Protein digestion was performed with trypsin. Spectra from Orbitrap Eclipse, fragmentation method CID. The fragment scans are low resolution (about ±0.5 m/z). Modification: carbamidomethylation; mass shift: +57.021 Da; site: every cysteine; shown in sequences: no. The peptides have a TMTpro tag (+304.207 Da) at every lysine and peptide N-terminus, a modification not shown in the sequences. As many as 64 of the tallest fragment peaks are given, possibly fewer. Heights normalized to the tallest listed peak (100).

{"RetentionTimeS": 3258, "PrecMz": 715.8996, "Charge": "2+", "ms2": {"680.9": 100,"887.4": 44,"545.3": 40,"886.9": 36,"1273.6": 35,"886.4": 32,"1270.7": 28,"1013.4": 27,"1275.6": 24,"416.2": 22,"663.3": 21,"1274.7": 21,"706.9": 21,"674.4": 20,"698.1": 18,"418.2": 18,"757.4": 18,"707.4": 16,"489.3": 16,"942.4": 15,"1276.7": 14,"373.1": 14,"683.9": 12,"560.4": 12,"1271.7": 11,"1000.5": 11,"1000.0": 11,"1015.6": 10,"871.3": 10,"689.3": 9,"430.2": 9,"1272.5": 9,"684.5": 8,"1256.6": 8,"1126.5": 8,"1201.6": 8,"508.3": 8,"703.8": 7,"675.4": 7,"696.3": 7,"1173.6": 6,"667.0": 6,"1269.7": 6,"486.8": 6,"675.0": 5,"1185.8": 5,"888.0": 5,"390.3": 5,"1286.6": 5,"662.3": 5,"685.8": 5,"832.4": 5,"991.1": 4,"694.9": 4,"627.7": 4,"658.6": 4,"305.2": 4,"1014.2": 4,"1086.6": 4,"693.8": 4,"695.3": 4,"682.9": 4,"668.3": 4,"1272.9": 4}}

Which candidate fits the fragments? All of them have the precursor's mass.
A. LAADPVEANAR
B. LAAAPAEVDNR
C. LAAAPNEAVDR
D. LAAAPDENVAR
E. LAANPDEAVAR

Answer: E

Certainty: 99%
Fragment assignments:
m/z 545.3: y(5)+
m/z 886.4: b(6)+
m/z 1013.4: y(10)+
m/z 416.2: y(4)+
m/z 706.9: prec-H2O++
m/z 674.4: b(4)+
m/z 418.2: b(1)+
m/z 757.4: y(7)+
m/z 489.3: b(2)+
m/z 942.4: y(9)+
m/z 560.4: b(3)+
m/z 1015.6: b(7)+
m/z 871.3: y(8)+
m/z 1256.6: b(10)+
m/z 1185.8: b(9)+
m/z 390.3: a(1)+
m/z 1086.6: b(8)+